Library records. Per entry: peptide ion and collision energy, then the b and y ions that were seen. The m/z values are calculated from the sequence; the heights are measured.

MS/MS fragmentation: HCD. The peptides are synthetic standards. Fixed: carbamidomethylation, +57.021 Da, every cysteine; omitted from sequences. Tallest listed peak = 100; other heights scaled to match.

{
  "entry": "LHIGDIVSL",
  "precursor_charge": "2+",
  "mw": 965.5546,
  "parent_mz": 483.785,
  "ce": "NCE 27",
  "Mz": [132.102, 219.134, 251.150, 364.234, 418.237, 536.283, 649.367, 748.435, 835.467],
  "intensity": [26, 100, 13, 9, 4, 12, 59, 64, 10],
  "annotation": ["y1", "y2", "b2", "b3", "b8++", "b5", "b6", "b7", "b8"]
}

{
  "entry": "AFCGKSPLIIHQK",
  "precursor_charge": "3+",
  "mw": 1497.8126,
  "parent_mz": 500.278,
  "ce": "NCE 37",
  "Mz": [147.113, 206.619, 219.113, 263.161, 275.171, 319.703, 374.676, 379.143, 412.230, 424.771, 436.165, 468.287, 525.314, 560.846, 564.260, 638.398, 640.861, 651.292, 714.395, 748.345, 751.482, 848.535, 861.429, 935.567, 1063.662, 1120.684],
  "intensity": [18, 3, 29, 7, 37, 2, 8, 8, 100, 9, 3, 3, 59, 3, 12, 44, 18, 25, 4, 4, 12, 39, 12, 28, 3, 4],
  "annotation": ["y1", "y3++", "b2", "y4++", "y2", "y5++", "b7++", "b3", "y3", "y7++", "b4", "y8++", "y4", "y10++", "b5", "y5", "y11++", "b6", "y12++", "b7", "y6", "y7", "b8", "y8", "y9", "y10"]
}

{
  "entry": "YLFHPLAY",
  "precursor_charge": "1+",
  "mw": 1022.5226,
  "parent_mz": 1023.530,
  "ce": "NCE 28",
  "Mz": [253.118, 277.155, 366.202, 424.223, 463.255, 561.282, 600.314, 658.335, 747.382, 771.419, 842.456, 860.466],
  "intensity": [3, 7, 1, 5, 38, 100, 18, 10, 10, 23, 39, 4],
  "annotation": ["y2", "b2", "y3", "b3", "y4", "b4", "y5", "b5", "y6", "b6", "b7", "y7"]
}

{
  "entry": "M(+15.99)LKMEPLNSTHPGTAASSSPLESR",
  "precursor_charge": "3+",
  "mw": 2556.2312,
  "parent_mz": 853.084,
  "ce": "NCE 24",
  "Mz": [630.315, 649.815, 954.974, 1085.016, 1149.063, 1259.623],
  "intensity": [67, 67, 100, 67, 33, 100],
  "annotation": ["y13++", "b11++", "y19++", "y21++", "y22++", "y13"]
}

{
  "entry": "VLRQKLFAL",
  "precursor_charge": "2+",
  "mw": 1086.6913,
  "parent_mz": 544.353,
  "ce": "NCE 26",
  "Mz": [132.102, 203.139, 213.160, 350.207, 369.261, 369.753, 443.287, 463.292, 478.806, 494.819, 497.319, 625.414, 738.498, 875.546, 885.567],
  "intensity": [10, 15, 6, 14, 5, 6, 57, 2, 100, 3, 5, 19, 38, 5, 21],
  "annotation": ["y1", "y2", "b2", "y3", "b3", "b6++", "b7++", "y4", "b8++", "y8++", "b4", "b5", "b6", "y7", "b7"]
}

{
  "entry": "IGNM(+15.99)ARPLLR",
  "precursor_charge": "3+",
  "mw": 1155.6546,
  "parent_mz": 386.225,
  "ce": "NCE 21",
  "Mz": [171.113, 363.243, 436.760, 493.782, 498.340, 522.293],
  "intensity": [3, 1, 2, 15, 1, 100],
  "annotation": ["b2", "y6++", "y7++", "y8++", "y4", "y9++"]
}

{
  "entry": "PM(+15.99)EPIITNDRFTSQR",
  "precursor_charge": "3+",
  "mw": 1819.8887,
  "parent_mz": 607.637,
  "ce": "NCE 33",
  "Mz": [175.119, 245.095, 374.138, 397.717, 491.257, 562.776, 584.275, 619.318, 638.326, 675.860, 724.386, 788.908, 794.427, 862.425],
  "intensity": [6, 25, 12, 7, 2, 7, 2, 10, 3, 7, 100, 45, 4, 14],
  "annotation": ["y1", "b2", "b3", "y6++", "y4", "y9++", "b5", "y10++", "y5", "y11++", "y12++", "y13++", "y6", "y14++"]
}